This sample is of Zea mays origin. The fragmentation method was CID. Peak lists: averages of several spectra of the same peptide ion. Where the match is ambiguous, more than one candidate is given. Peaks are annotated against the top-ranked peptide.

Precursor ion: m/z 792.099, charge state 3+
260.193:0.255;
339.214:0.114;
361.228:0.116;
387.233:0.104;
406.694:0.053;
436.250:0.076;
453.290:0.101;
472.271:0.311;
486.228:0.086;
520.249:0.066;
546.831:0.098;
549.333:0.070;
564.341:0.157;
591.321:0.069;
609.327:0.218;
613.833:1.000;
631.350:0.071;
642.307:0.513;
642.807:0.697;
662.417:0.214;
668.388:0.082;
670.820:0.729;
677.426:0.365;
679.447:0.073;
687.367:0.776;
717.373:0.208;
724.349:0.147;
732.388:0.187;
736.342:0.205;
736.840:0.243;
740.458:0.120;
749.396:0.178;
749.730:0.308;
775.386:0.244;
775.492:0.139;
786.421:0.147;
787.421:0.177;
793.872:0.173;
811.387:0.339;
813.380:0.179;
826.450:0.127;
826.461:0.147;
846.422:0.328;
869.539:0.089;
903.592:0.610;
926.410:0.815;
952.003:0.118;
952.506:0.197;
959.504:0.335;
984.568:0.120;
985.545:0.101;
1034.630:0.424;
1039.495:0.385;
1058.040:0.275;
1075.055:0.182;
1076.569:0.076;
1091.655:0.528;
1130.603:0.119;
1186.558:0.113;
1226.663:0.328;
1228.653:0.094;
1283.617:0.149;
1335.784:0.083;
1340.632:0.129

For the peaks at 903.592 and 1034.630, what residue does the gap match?
Difference 131.038, in line with methionine (M) (residue mass 131.040).

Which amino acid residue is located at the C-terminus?
Lysine, written K.

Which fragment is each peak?
926.41 [y8], 670.82 [y12 2+], 642.81 [y11 2+ M+1], 903.59 [b8], 1091.66 [b10], 642.31 [y11 2+], 1034.63 [b9], 1039.50 [y9], 677.43 [b6], 811.39 [y7], 472.27 [y4], 749.73 [y20 3+ M+1], 1058.04 [b19 2+], 260.19 [y2], 736.84 [y13 2+ M+1], 609.33 [y5], 662.42 [int. PPQLLI], 736.34 [y13 2+], 952.51 [b17 2+ M+1], 1075.06 [y19 2+], 749.40 [y20 3+], 564.34 [b5], 1283.62 [y11], 724.35 [y6], 786.42 [parent-NH3 3+], 1340.63 [y12], 952.00 [b17 2+], 339.21 [b6 2+], 1186.56 [y10], 1335.78 [b12], 668.39 [b12 2+], 436.25 [int. PPQL], 549.33 [int. PPQLL], 591.32 [y5-H2O], 520.25 [y9 2+]

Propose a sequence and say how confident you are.
KPPQLLILMGPFIDSDHPDIK (99%)